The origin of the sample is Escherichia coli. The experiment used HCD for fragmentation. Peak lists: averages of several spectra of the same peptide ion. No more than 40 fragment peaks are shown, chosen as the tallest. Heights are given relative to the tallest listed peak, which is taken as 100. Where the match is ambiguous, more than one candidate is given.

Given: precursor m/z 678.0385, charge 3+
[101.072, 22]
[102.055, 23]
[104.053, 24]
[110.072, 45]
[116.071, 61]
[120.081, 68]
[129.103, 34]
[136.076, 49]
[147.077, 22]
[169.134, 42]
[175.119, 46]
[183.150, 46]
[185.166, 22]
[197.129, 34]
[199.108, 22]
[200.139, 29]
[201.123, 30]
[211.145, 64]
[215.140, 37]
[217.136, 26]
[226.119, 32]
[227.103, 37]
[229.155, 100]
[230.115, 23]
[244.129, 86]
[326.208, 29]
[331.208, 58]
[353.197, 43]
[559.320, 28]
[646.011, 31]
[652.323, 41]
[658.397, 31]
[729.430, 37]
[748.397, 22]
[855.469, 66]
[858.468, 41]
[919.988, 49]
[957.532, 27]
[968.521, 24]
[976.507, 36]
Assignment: AMAHQLPVAGVVEAVIDGVR, probability 90%
Molecular formula: C89H150N26O26S
Bond coverage: 9 of 19
Source protein: Adenosine deaminase (add, P22333)
Protein positions: 105-124
Annotated peaks: [(101.072, "imm(Q)"), (102.055, "imm(E)"), (104.053, "imm(M)"), (110.072, "imm(H)"), (175.119, "y1"), (331.208, "y3"), (559.320, "y5"), (652.323, "b6"), (658.397, "y6"), (729.430, "y7"), (858.468, "y8"), (957.532, "y9"), (976.507, "b10")]